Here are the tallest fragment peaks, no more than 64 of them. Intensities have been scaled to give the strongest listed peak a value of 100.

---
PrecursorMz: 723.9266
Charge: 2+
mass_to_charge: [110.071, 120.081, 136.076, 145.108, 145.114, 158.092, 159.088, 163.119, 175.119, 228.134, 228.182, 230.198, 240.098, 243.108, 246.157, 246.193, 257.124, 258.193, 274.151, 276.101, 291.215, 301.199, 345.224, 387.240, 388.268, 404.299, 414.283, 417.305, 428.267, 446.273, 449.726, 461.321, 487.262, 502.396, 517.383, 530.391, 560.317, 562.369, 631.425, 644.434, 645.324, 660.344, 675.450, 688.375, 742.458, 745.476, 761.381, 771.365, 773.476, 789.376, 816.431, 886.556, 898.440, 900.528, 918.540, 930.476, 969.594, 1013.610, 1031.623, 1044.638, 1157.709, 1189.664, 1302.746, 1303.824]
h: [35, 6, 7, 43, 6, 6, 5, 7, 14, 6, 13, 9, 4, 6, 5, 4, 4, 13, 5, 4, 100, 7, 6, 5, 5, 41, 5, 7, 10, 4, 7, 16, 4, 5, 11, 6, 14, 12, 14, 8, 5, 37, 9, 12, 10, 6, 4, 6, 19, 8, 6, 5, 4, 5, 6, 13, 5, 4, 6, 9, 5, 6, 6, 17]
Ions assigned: 291.215 -> y1 +K(+144.10); 404.299 -> y2 +L; 517.383 -> y3 +I; 631.425 -> y4 +N; 1189.664 -> y9; 258.193 -> b1 +(+144.10)-L; 345.224 -> b2 +S; 446.273 -> b3 +T; 560.317 -> b4 +N; 688.375 -> b5 +Q; 816.431 -> b6 +Q; 930.476 -> b7 +N; 742.458 -> y5-NH3; 428.267 -> b3-H2O; 230.198 -> a1; 145.108 -> whole tag
Peptide call: (+144.10)-LSTNQQNILK(+144.10) (confidence 99%)
Modified residues: an iTRAQ 4-plex tag on the N-terminus and an iTRAQ 4-plex tag on K10 | Elemental formula: C57[13C]6H111N17[15N]2O19 | Bonds covered: 9 of 9 | From protein: Transmembrane protein 33 (Tmem33, Q9CR67) | Species: Mus musculus | Precursor neutral mass: 1445.839 Da | Residues the ladder does not order: none

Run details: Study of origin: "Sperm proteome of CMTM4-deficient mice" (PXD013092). The sample is from Mus musculus. Sample details: material: sperm; itraq mix: Cmtm4 knockout and wild type. Proteolytic enzyme: trypsin. Data acquired on Q Exactive.